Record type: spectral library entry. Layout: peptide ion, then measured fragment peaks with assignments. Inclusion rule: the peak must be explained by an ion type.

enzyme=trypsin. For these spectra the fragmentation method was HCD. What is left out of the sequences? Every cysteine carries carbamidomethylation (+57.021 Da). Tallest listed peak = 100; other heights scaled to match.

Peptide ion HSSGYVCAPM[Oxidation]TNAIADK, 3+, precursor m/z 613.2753
110.071 26 immonium H
129.102 38 y1-H2O+
130.087 18 y1-NH3+
133.043 55 immonium C(cam)
136.076 100 immonium Y
147.112 39 y1+
225.097 13 b2+
262.141 14 y2+
333.177 18 y3+
456.744 14 y9-CH4SO++
488.743 41 y9++
504.220 12 a5+
532.215 63 b5+
595.279 32 y11-H2O++
604.278 12 y11++
631.274 44 b6+
732.388 28 y7+
791.311 19 b7+
862.349 17 b8+
879.416 11 y8+
912.480 41 y9-CH4SO+
976.477 45 y9+
Confidence: firm

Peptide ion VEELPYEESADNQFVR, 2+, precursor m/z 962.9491
102.056 3 immonium E
175.119 10 y1+
201.123 19 a2+
215.139 4 internal-EL-CO
229.118 57 b2+
233.128 14 internal-PY-CO
243.133 3 internal-EL
259.093 6 internal-EE
261.123 12 internal-PY
354.167 3 internal-EEL-H2O
358.161 68 b3+
372.176 7 internal-EEL
390.166 10 internal-PYE
421.253 4 y3+
443.249 5 a4+
471.245 7 b4+
519.212 8 internal-PYEE
549.313 3 y4+
606.236 2 internal-PYEES
663.360 19 y5+
718.823 3 y12-H2O++
727.831 23 y12++
778.383 6 y6+
784.368 4 y13++
784.874 6 y13++ isotope
849.425 9 y7+
936.455 21 y8+
1048.463 2 y9-NH3+
1065.497 19 y9+
1176.519 3 y10-H2O+
1177.530 3 y10-H2O+ isotope
1194.539 19 y10+
1357.607 13 y11+
1437.616 5 y12-NH3+
1454.655 100 y12+
1567.734 3 y13+
Confidence: firm

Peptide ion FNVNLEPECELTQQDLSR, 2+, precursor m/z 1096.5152
120.081 11 immonium F
175.119 4 y1+
200.139 3 internal-NL-CO
214.119 10 internal-NV
228.134 9 internal-NL
243.135 3 internal-LE
262.119 29 b2+
262.150 4 y2+
327.204 4 internal-VNL
328.161 3 internal-NVN
357.176 6 internal-NLE
361.186 6 b3+
375.236 7 y3+
456.243 2 internal-VNLE
458.205 4 b4-NH3+
475.230 5 b4+
490.259 6 y4+
560.318 5 a5+
571.286 5 b5-NH3+
588.313 9 b5+
618.317 6 y5+
699.351 3 b6-H2O+
700.329 8 b6-NH3+
717.356 6 b6+
738.345 8 y12++
746.380 5 y6+
847.433 9 y7+
960.501 5 y8+
1089.549 3 y9+
1249.580 8 y10+
1378.610 3 y11+
1457.652 3 y12-H2O+
1458.655 6 y12-NH3+
1475.680 100 y12+
1587.695 3 y13-NH3+
1604.723 16 y13+
1717.772 5 y14+
1831.830 4 y15+
Confidence: firm

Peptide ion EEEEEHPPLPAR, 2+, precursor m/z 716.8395
102.055 5 a1+
110.072 27 immonium H
175.119 16 y1+
229.130 8 y2-NH3+
235.119 11 internal-HP
241.082 7 b2-H2O+
259.092 11 b2+
325.704 3 y6++
343.209 9 y3+
370.123 7 b3-H2O+
388.136 4 b3+
394.230 5 y7++
553.346 14 y5+
587.792 5 y10++
650.398 100 y6+
707.835 25 precursor-H2O++
755.287 12 a6+
765.276 11 b6-H2O+
783.278 18 b6+
787.456 15 y7+
916.506 5 y8+
Confidence: firm